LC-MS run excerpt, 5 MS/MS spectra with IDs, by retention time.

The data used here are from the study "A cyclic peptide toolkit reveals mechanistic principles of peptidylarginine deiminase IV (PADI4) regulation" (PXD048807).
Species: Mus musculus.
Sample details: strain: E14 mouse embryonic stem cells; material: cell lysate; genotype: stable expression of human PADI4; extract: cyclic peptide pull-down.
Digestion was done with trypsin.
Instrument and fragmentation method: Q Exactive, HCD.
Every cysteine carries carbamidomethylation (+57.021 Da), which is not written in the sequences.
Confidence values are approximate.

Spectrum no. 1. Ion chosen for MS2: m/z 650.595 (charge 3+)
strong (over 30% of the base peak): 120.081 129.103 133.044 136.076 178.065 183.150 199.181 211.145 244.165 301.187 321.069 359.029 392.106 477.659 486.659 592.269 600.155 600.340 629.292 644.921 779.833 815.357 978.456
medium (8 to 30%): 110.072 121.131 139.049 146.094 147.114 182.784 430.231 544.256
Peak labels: [(129.103, "y1-H2O"), (301.187, "y3"), (133.044, "a1"), (321.069, "b2"), (644.921, "p-NH3^3"), (120.081, "immonium F"), (244.165, "y2"), (978.456, "y9"), (600.340, "y6"), (477.659, "b8-H2O^2"), (629.292, "y11^2"), (392.106, "b3"), (815.357, "y15^2"), (779.833, "y14^2"), (486.659, "b8^2"), (147.114, "y1"), (430.231, "y4")]
Proposed peptides:
1. CCAADDKEACFAVEGPK with a sodium ion in place of a proton (+21.982 Da); the site is not settled (0.90)
Source protein: Albumin (ALB, P02769)

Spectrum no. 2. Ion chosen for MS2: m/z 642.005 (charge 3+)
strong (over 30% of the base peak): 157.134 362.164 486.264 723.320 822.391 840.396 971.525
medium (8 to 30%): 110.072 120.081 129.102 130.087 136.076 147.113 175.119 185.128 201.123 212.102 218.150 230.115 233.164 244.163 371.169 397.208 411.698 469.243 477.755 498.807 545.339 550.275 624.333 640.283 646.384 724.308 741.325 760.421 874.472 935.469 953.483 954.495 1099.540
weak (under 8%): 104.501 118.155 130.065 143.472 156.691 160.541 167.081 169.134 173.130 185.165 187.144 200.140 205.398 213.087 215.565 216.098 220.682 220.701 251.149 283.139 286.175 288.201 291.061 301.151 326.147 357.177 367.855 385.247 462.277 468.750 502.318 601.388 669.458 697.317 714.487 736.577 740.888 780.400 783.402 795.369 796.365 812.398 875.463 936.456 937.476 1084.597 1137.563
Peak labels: [(971.525, "y9"), (840.396, "b7"), (486.264, "y9^2"), (362.164, "b6-H2O^2"), (723.320, "b6-H2O"), (822.391, "b7-H2O"), (954.495, "y9-NH3"), (212.102, "internal-PN"), (545.339, "y5"), (874.472, "y8"), (953.483, "b8"), (760.421, "y7"), (175.119, "y1"), (640.283, "b5"), (371.169, "b6^2"), (724.308, "b6-NH3"), (201.123, "internal-TV"), (110.072, "immonium H"), (935.469, "b8-H2O"), (741.325, "b6"), (646.384, "y6"), (477.755, "y9-NH3^2"), (411.698, "b7-H2O^2"), (812.398, "a7"), (936.456, "b8-NH3"), (1084.597, "y10"), (875.463, "b16^2"), (326.147, "internal-PNN"), (288.201, "y2"), (173.130, "internal-TV-CO"), (216.098, "internal-NT")]
Proposed peptides:
1. HGW[Dioxidation]NLTVLPNNTGSILR (0.85)
Formula: C84H134N26O26 | Source protein: Protein Jumonji (Jarid2, Q62315) | Order not shown by the fragments: H1-L5, G13-I15

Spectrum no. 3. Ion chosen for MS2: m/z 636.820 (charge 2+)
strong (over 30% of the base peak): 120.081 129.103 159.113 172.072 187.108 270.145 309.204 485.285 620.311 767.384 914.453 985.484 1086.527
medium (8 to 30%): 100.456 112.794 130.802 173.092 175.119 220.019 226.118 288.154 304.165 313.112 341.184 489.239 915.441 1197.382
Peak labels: [(159.113, "a2"), (914.453, "y6"), (767.384, "b7"), (120.081, "immonium F"), (620.311, "y4"), (187.108, "b2"), (270.145, "b3-H2O"), (985.484, "y7"), (1086.527, "y8"), (175.119, "y1"), (489.239, "y3-NH3"), (173.092, "internal-TA"), (341.184, "b4-H2O"), (288.154, "b3")]
Proposed peptides:
1. SVTAFFNW[Dioxidation]LR (0.85)
Formula: C60H85N15O16 | Source protein: Eukaryotic translation initiation factor 4 gamma 1 (Eif4g1, Q6NZJ6) | Order not shown by the fragments: S1-V2, W8-L9

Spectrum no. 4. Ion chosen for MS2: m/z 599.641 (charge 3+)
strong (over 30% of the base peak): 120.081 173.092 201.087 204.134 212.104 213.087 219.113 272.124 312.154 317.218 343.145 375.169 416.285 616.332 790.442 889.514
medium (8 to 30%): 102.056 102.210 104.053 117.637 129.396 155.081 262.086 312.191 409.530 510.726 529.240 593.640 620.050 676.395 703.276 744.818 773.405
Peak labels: [(201.087, "b2"), (173.092, "a2"), (204.134, "y2"), (212.104, "internal-PN"), (790.442, "y7"), (317.218, "y3"), (120.081, "immonium F"), (272.124, "b3"), (375.169, "internal-NM[Oxidation]L"), (416.285, "y4"), (343.145, "internal-PNM"), (889.514, "y8"), (616.332, "y11^2"), (219.113, "internal-AF"), (262.086, "internal-NM[Oxidation]"), (593.640, "p-H2O^3"), (104.053, "immonium M")]
Proposed peptides:
1. AQ[Deamidated]AFFPNMVNM[Oxidation]LVLGK (0.85)
Formula: C82H129N19O22S2 | Source protein: Protein-arginine deiminase type-4 (Padi4, Q9Z183) | Order not shown by the fragments: A1-Q2, P6-M8, N10-L12, G15-K16

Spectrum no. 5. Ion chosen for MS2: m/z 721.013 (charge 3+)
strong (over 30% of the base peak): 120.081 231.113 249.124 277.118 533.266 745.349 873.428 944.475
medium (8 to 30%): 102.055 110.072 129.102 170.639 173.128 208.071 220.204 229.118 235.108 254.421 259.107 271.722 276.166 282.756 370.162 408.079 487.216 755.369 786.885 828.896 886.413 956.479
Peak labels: [(745.349, "y6"), (120.081, "immonium F"), (249.124, "a2"), (533.266, "y4"), (277.118, "b2"), (944.475, "y8"), (229.118, "internal-LD"), (276.166, "y2"), (886.413, "y14^2"), (828.896, "y13^2"), (487.216, "b4-H2O"), (259.107, "b2-H2O"), (755.369, "y12^2"), (102.055, "a1")]
Proposed peptides:
1. EFLDFFW[Trp->Kynurenin]DIAKPDQETR (0.85)
Formula: C100H141N23O31 | Source protein: Myb-binding protein 1A (Mybbp1a, Q7TPV4) | Order not shown by the fragments: E1-F2, F6-I9, A10-K11, P12-D13, Q14-E15, T16-R17